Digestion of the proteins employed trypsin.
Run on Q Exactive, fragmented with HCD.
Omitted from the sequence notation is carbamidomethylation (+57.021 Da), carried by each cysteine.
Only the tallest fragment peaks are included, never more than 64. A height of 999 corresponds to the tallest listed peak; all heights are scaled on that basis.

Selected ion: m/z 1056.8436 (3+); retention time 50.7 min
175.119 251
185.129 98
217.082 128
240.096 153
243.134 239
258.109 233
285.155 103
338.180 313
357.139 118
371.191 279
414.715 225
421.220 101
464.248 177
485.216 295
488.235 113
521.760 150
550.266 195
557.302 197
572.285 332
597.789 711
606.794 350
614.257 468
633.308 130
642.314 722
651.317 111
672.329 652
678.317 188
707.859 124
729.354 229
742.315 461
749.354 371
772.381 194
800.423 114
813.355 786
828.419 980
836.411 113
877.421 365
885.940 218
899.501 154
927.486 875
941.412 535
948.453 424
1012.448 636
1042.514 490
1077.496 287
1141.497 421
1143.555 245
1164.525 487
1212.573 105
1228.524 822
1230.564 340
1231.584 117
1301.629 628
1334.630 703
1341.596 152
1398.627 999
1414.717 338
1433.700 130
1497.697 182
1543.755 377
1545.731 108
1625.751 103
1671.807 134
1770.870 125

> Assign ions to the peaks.
175.119 (y_1 +R), 338.180 (y_2 +Y), 485.216 (y_3 +M(ox)), 614.257 (y_4 +E), 742.315 (y_5 +Q), 813.355 (y_6 +A), 941.412 (y_7 +Q), 1012.448 (y_8 +A), 1141.497 (y_9 +E), 1228.524 (y_10 +S), 1341.596 (y_11 +L), 1398.627 (y_12 +G), 1497.697 (y_13 +V), 749.354 (y_13++), 1625.751 (y_14 +Q), 557.302 (b_5), 672.329 (b_6 +D), 729.354 (b_7 +G), 828.419 (b_8 +V), 414.715 (b_8++), 927.486 (b_9 +V), 464.248 (b_9++), 1042.514 (b_10 +D), 521.760 (b_10++), 1143.555 (b_11 +T), 572.285 (b_11++), 1301.629 (b_13 +SA), 651.317 (b_13++), 1414.717 (b_14 +L), 707.859 (b_14++), 1543.755 (b_15 +E), 772.381 (b_15++), 1671.807 (b_16 +Q), 836.411 (b_16++), 1770.870 (b_17 +V), 885.940 (b_17++), 421.220 (y_3-CH4SO), 678.317 (y_5-CH4SO), 948.453 (y_8-CH4SO), 1077.496 (y_9-CH4SO), 1164.525 (y_10-CH4SO), 1334.630 (y_12-CH4SO), 1433.700 (y_13-CH4SO), 1212.573 (b_12-H2O), 606.794 (b_12-H2O++), 642.314 (b_13-H2O++), 800.423 (a_8), 185.129 (int(AL)), 217.082 (int(DT)), 240.096 (int(EQ-H2O)), 243.134 (int(LE)), 258.109 (int(EQ)), 285.155 (int(QVG)), 371.191 (int(LEQ))

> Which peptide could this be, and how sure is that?
RAETVDGVVDTSALEQVGLSEAQAQEM(ox)YR
Posterior probability: 99%

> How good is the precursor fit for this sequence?
The calculated value is m/z 1056.8420, and the resulting error is +1.5 ppm.

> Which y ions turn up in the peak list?
y1, y2, y3, y4, y5, y6, y7, y8, y9, y10, y11, y12, y13 and y14.

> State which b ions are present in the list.
b5, b6, b7, b8, b9, b10, b11, b13, b14, b15, b16 and b17.